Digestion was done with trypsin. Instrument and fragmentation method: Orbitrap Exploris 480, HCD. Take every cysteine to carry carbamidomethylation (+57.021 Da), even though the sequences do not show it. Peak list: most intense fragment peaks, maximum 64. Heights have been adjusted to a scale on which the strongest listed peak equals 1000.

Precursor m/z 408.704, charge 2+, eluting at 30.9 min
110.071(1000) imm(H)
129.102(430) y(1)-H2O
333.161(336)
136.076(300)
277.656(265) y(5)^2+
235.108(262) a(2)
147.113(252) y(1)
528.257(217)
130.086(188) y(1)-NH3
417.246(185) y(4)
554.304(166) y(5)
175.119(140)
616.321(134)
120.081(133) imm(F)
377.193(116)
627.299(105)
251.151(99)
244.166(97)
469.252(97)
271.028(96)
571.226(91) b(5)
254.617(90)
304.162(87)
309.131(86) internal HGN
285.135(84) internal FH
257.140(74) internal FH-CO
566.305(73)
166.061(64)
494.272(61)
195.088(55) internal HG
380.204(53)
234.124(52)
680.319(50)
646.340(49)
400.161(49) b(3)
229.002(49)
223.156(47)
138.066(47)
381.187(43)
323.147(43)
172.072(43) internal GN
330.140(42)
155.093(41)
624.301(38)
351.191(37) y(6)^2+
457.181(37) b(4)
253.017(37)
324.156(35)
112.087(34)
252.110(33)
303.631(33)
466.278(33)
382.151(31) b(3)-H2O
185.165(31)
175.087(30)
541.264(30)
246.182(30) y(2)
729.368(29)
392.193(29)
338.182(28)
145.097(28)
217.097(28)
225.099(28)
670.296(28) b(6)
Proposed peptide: DFHGNVK (confidence 99%)
Mods: none; Calculated mass: 815.3926 Da; Share of listed intensity explained: 53%; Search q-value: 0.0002; Observed mass: 815.393 Da; Termini: one end was not made by the enzyme; Order taken from the database: none